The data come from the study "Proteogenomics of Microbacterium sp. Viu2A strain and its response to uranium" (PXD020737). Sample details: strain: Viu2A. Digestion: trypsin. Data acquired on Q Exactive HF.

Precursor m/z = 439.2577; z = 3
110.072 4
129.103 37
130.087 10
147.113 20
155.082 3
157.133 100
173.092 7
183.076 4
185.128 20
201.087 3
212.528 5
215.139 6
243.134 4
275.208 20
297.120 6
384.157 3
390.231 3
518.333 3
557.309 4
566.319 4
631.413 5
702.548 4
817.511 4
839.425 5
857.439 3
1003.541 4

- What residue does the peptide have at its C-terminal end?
  K, that is, lysine.

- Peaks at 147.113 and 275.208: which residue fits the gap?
  Gap 128.095: lysine (K), residue mass 128.095.

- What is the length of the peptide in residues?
  It has 12 residues.

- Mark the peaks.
  y1 at 147.113, y2 at 275.208, y3 at 390.231, y4 at 518.333, y5 at 631.413, y7 at 817.511, y10++ at 566.319, b2 at 185.128, y1-H2O at 129.103, y1-NH3 at 130.087, y10-H2O++ at 557.309, a2 at 157.133, internal EA-CO at 173.092, internal EA-H2O at 183.076, internal EA at 201.087, internal LE-CO at 215.139, internal LE at 243.134

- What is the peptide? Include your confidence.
  ALEANSVLKDKK
How sure: very strong

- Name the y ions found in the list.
  y1, y2, y3, y4, y5, y7 and y10.

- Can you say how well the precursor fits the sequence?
  The calculated m/z equals 439.2575; accordingly, the error equals +0.4 ppm.

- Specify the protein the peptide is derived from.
  Iron-siderophore ABC transporter substrate-binding protein (PWF71_01890, A0AAJ6APB2, Microbacterium maritypicum), residues 199 to 210; it is shared, with other genes numbering 2.

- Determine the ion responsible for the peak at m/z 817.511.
  That peak, m/z 817.511, is y7: the last 7 residues (SVLKDKK), charge 1+.